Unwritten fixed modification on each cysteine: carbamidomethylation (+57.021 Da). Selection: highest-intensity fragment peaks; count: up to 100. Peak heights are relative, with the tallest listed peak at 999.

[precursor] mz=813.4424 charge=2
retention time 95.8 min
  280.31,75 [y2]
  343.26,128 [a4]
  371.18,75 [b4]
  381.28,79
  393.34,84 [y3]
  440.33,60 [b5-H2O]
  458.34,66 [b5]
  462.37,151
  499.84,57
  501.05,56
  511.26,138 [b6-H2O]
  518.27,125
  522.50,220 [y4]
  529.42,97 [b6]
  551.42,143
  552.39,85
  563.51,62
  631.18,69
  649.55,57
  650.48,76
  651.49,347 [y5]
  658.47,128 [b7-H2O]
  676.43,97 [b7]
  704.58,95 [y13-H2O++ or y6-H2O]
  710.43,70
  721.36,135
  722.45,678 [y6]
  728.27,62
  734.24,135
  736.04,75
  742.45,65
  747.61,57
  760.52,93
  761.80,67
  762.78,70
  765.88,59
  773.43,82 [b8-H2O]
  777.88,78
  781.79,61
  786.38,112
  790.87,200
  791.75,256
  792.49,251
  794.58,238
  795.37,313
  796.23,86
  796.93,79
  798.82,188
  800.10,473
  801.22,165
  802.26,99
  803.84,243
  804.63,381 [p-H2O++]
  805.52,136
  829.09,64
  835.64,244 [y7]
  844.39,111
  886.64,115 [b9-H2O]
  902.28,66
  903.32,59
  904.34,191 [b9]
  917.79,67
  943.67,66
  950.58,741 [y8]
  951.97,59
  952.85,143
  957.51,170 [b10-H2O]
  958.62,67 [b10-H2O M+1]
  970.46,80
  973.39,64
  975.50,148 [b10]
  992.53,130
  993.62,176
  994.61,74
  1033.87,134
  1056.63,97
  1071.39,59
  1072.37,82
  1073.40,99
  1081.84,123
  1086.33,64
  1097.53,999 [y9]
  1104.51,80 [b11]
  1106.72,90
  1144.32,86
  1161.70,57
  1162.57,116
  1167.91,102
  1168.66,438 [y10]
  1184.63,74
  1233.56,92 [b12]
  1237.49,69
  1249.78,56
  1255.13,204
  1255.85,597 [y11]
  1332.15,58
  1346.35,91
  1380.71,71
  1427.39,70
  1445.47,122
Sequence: LSGLSAFDIAEELVR[Label:13C(6)]
Assignment confidence: confident, 99%
Formula: C66[13C]6H118N18O24
Precursor mass error: -4.0 ppm
Source protein: Methyl-CpG-binding domain protein 3 (Mbd3, Q9Z2D8)
Position in protein: 143-157
Measured neutral mass: 1624.870 Da

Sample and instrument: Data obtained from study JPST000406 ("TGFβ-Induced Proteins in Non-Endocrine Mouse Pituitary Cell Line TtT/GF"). This one is from Mus musculus. Sample details: strain: TtT/GF; material: cultured cells; silac mix: vehicle (light) and TGFβ (heavy); fraction: fraction 3. Protease used: trypsin. The mass spectrometer was LTQ Orbitrap. Fragment m/z values are accurate only to about 0.5.